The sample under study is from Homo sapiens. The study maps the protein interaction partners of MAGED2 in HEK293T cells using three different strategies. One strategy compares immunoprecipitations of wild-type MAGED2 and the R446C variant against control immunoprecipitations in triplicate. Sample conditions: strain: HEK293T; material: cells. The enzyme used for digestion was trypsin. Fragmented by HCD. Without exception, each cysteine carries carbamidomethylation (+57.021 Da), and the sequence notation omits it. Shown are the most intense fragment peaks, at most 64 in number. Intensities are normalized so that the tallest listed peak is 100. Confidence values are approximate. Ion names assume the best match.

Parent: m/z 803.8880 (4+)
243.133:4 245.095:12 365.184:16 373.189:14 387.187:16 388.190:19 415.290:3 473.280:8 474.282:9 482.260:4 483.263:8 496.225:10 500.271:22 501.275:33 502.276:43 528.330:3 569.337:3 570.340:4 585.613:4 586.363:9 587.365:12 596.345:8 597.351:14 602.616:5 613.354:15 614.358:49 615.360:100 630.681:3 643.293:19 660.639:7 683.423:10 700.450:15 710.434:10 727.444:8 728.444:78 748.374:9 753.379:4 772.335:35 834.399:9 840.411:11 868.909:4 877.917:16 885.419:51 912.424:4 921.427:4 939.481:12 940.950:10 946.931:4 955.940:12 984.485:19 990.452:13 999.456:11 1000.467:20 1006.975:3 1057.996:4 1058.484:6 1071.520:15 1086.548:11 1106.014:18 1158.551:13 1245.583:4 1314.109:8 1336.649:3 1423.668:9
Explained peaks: 365.184: y3, 496.225: y4, 643.293: y5, 772.335: y6, 885.419: y7, 984.485: y8, 1071.520: y9, 1158.551: y10, 1245.583: y11, 1314.109: y25²⁺, 1000.467: y28³⁺, 940.950: b18²⁺, 1106.014: b22-H2O²⁺, 373.189: internal-PM[Oxidation]K, 387.187: internal-GDTL
Proposed peptide: NVPM[Oxidation]KPPDEAKVGDTLGDSSSSVLEFMSMK, probable, 90%
PTMs: oxidation on M4
Chemical formula: C136H222N34O49S3
Monoisotopic mass: 3211.5087 Da
Mass error: +4.4 ppm
Matched intensity: 28%
Cleavages seen: 12 of 29
Protein match: Bromodomain-containing protein 9 (BRD9, Q9H8M2)
Protein positions: 464-493
Order not shown by the fragments: N1-V2, P3-K5, P6-D18, S28-K30